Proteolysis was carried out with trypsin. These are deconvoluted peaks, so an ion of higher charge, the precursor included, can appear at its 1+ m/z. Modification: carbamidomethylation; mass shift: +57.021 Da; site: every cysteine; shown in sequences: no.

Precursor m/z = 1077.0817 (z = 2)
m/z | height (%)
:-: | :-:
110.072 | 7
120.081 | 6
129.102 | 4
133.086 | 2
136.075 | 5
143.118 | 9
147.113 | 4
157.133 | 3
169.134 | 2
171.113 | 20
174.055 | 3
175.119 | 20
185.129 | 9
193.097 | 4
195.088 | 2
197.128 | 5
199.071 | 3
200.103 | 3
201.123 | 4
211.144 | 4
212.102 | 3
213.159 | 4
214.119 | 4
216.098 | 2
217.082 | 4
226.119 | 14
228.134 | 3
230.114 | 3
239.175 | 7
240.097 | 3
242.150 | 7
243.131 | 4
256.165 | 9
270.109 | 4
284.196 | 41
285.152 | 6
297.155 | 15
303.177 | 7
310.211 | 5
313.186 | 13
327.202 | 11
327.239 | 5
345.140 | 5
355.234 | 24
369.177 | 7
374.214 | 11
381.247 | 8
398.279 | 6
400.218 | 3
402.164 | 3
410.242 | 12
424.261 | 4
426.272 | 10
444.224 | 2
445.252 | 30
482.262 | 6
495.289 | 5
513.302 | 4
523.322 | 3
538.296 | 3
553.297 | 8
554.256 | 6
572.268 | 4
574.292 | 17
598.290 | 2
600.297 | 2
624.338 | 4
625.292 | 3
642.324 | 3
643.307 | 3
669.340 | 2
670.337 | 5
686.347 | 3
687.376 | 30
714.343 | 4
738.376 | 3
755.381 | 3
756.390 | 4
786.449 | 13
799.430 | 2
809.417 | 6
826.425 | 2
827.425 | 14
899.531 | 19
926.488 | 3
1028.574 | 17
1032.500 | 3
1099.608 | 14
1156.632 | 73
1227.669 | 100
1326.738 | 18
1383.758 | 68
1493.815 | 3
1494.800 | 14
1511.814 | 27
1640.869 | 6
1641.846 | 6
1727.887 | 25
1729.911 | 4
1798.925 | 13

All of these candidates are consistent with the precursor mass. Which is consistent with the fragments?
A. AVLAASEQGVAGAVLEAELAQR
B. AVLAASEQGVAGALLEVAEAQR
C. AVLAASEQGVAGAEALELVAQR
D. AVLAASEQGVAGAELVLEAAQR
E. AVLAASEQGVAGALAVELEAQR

Chosen: D (AVLAASEQGVAGAELVLEAAQR). How many b and y ions does each candidate match? 21 for A, 21 for B, 21 for C, 25 for D and 20 for E.

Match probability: 0.99
Annotated peaks: 143.118 is a2, 157.133 is int. LA-CO, 171.113 is b2, 175.119 is y1, 185.129 is int. LA, 199.071 is int. SE-H2O, 200.103 is int. AQ, 212.102 is int. AAS-H2O, 213.159 is int. VL, 217.082 is int. SE, 228.134 is int. GVA, 230.114 is int. AAS, 256.165 is int. LAA, 284.196 is b3, 303.177 is y2, 327.239 is a4, 345.140 is int. SEQ, 355.234 is b4, 374.214 is y3, 398.279 is a5, 402.164 is int. SEQG, 426.272 is b5, 445.252 is y4, 495.289 is b6-H2O, 513.302 is b6, 574.292 is y5, 624.338 is b7-H2O, 687.376 is y6, 786.449 is y7, 799.430 is a9, 809.417 is b9-H2O, 827.425 is b9, 899.531 is y8, 926.488 is b10, 1028.574 is y9, 1099.608 is y10, 1156.632 is y11, 1227.669 is y12, 1326.738 is y13, 1383.758 is y14, 1493.815 is y15-H2O, 1494.800 is y15-NH3, 1511.814 is y15, 1640.869 is y16, 1727.887 is y17, 1798.925 is y18